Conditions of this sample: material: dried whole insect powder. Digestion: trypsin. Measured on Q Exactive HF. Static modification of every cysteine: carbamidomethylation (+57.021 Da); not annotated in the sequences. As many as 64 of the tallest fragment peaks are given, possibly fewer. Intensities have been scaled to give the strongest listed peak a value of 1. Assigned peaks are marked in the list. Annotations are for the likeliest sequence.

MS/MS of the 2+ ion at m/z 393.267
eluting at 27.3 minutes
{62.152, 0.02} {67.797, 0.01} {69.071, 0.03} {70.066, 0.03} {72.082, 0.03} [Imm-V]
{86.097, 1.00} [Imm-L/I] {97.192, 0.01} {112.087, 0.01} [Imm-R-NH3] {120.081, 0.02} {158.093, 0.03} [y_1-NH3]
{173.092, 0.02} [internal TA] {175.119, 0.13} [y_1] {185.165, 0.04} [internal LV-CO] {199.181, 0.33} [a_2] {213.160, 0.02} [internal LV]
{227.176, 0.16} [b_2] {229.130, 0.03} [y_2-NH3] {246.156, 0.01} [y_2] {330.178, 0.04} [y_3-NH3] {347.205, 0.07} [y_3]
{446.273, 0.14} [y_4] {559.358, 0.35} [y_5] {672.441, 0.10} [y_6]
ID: ILLVTAR [secure]
Modifications: none
Chemical formula: C36H68N10O9
Calculated monoisotopic mass: 784.5171 Da
Observed mass: 784.519 Da
Residues whose order the peaks leave open: none